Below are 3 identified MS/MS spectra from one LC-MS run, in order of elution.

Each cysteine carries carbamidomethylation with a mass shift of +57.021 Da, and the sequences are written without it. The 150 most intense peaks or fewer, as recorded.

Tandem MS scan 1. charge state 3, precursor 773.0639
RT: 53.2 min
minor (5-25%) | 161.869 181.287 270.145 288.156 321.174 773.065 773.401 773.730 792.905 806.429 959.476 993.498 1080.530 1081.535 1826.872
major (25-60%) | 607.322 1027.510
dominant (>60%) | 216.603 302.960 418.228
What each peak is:
321.17 → y3 +SSK
418.23 → y4 +P
1027.51 → y10
288.16 → b3 +SSL
993.50 → b9
1080.53 → b10 +S
270.15 → b3-H2O
773.07 → parent+++
773.40 → parent+++ isotope
773.73 → parent+++ 2nd isotope
1081.54 → b10 isotope
Match: SSLLASRYDSPINSASHIPSSK
Estimated confidence: 90%
Elemental formula: C99H161N29O35
Theoretical neutral mass: 2316.1710 Da
Bond coverage: 6 of 21
Organism: Homo sapiens
Measured neutral mass: 2316.170 Da

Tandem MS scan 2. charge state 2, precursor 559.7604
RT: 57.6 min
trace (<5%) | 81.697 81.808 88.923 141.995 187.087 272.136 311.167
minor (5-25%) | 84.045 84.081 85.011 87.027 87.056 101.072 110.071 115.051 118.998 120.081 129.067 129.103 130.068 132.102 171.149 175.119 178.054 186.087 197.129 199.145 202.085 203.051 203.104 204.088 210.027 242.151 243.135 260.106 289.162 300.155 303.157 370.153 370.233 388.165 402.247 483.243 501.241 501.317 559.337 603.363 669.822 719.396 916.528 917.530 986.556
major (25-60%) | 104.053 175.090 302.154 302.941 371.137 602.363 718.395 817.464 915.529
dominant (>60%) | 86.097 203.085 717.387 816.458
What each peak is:
132.10 → y1 +L
260.11 → b2 +QM
388.17 → b3 +Q
501.24 → b4 +L
242.15 → y2-H2O
243.14 → y2-NH3
300.16 → y3-NH3
370.15 → b3-H2O
371.14 → b3-NH3
483.24 → b4-H2O
101.07 → a1
84.05 → imm E-H2O
86.10 → imm L/I
104.05 → imm M
Match: QMQLEDGGQL
Estimated confidence: 90%
Elemental formula: C45H75N13O18S
Theoretical neutral mass: 1117.5074 Da
Bond coverage: 4 of 9
Organism: Homo sapiens
Measured neutral mass: 1117.506 Da

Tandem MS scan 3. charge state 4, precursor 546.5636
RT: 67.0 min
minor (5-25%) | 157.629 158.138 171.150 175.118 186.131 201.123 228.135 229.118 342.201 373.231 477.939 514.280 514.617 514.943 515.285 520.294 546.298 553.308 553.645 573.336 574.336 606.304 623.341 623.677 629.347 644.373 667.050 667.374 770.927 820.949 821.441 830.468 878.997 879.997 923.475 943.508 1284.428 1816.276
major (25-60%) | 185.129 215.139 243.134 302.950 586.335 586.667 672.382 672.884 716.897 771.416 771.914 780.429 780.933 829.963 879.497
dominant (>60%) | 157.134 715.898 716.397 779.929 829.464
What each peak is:
175.12 → y1 +R
373.23 → y6++
672.38 → y12++
715.90 → y13++ +S
779.93 → y14++ +Q
520.29 → y14+++
829.46 → y15++ +V
553.31 → y15+++
879.00 → y16++ +V
586.34 → y16+++
943.51 → y17++ +E
629.35 → y17+++
667.05 → y18+++ +L
185.13 → b2 +AL
770.93 → y14-H2O++
771.42 → y14-NH3++
820.95 → y15-NH3++
879.50 → b9-H2O
157.13 → a2
201.12 → internal EV-CO
215.14 → internal LE-CO
228.14 → internal VQ
229.12 → internal EV
243.13 → internal LE
342.20 → internal LEV
158.14 → a2 isotope
186.13 → b2 isotope
553.65 → y15+++ isotope
586.67 → y16+++ isotope
672.88 → y12++ isotope
716.40 → y13++ isotope
716.90 → y13++ 2nd isotope
771.91 → y14-NH3++ isotope
780.43 → y14++ isotope
780.93 → y14++ 2nd isotope
829.96 → y15++ isotope
830.47 → y15++ 2nd isotope
Match: ALLEVVQSGGKNIELAVMRR
Estimated confidence: 90%
Elemental formula: C94H167N29O28S
Theoretical neutral mass: 2182.2256 Da
Bond coverage: 9 of 19
Organism: Homo sapiens
Measured neutral mass: 2182.225 Da

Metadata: Organism of origin: Homo sapiens. Affinity purification–mass spectrometry to identify interaction partners of the histone acetyltransferase KAT6A. FLAG-HA-tagged wild-type KAT6A, a winged helix WH1 KQ-AA DNA-binding mutant and a FLAG-HA-GFP control were stably expressed in HEK293 cells and immunoprecipitated, in biological triplicates. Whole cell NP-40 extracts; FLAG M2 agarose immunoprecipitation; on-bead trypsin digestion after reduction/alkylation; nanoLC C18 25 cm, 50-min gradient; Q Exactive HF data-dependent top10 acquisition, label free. enzyme=trypsin. The instrument was Q Exactive HF, and the fragmentation method was HCD.